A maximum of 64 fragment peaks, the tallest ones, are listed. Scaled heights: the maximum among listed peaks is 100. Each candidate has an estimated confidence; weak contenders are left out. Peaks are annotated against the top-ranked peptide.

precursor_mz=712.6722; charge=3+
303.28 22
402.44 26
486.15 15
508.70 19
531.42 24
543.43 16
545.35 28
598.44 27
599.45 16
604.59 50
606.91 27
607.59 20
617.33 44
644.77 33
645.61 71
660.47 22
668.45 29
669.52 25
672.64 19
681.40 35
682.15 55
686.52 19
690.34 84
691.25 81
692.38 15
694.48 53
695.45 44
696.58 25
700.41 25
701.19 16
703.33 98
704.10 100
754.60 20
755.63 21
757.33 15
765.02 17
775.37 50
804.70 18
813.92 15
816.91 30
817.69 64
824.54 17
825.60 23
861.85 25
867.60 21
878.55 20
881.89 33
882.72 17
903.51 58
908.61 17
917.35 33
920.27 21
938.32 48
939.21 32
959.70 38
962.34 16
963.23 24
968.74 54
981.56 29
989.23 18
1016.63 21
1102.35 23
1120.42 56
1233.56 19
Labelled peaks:
ion	m/z
y2	303.28
y3	402.44
y4	531.42
y5	660.47
y6	775.37
y7	903.51
y8	1016.63
y14(2+)	861.85
y16(2+)	968.74
b5	543.43
b8	920.27
b10	1120.42
b11	1233.56
b11(2+)	617.33
b12(2+)	681.40
b16(2+)	917.35
b17(2+)	981.56
y6-H2O	757.33
b16-H2O(2+)	908.61
Top candidate: TVNVEDFDSIIQDEEVQR (confidence 99%)
Mods: none
Precursor mass error: -3.3 ppm
Bonds covered: 12 of 17
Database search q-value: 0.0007
Order not fixed by the main ion series: T1-V2, N3-V4, D6-D8, S9-I10

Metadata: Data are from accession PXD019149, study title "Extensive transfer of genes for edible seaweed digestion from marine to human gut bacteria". The sample originates from Bacteroides thetaiotaomicron. The sample: strain: 3731. Protease used: trypsin. MS2 spectra: CID, acquired on LTQ Orbitrap Classic. Fragment masses are of low resolution, good to about 0.5 m/z.